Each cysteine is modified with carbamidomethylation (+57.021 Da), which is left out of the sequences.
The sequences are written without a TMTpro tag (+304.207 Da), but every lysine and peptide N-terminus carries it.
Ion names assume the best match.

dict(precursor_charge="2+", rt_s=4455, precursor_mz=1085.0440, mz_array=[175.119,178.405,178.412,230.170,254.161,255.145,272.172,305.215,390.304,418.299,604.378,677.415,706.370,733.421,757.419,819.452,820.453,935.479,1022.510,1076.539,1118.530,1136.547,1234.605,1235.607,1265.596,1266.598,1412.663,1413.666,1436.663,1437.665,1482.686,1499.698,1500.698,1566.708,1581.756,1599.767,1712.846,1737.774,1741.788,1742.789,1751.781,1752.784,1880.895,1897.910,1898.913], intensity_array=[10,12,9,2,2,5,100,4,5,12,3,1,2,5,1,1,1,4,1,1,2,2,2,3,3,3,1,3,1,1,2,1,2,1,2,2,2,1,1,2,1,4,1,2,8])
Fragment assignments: 175.119 [y1 +R]; 272.172 [y2 +P]; 757.419 [y7]; 1234.605 [y11]; 1436.663 [y13 +SD]; 1751.781 [y15 +WE]; 418.299 [b1 +I]; 604.378 [b2 +W]; 733.421 [b3 +E]; 820.453 [b4 +S]; 935.479 [b5 +D]; 1022.510 [b6 +S]; 1136.547 [b7 +N]; 1265.596 [b8 +E]; 1412.663 [b9 +F]; 1499.698 [b10 +S]; 1897.910 [b14]; 254.161 [y2-H2O]; 255.145 [y2-NH3]; 1880.895 [b14-NH3]; 390.304 [a1]; 305.215 [cleaved tag]; 1235.607 [y11 13C]; 1266.598 [b8 13C]; 1437.665 [y13 13C]; 1500.698 [b10 13C]
Best hit: IWESDSNEFSVIADPR
Estimated confidence: near certain, 99%
Runners-up: nothing close
Calculated monoisotopic mass: 2168.0711 Da
Matched intensity: 75%
Cleavages seen: 12 of 15
From protein: Endoplasmin (HSP90B1, P14625)
Position in protein: 222-237
Residues whose order the peaks leave open: V11-D14

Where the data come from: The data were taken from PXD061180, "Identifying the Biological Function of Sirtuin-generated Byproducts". This one is from Homo sapiens. Experimental condition: strain: HCT116; material: cell lysate; extract: soluble fraction after 48-58 °C heat gradient; multiplexed treatments: water control, O-acetyl-ADP-ribose, ADP-ribose, nicotinamide, NAD, AMP (1 mM each). Enzyme: trypsin. Fragmentation: HCD; instrument: Orbitrap Fusion Lumos.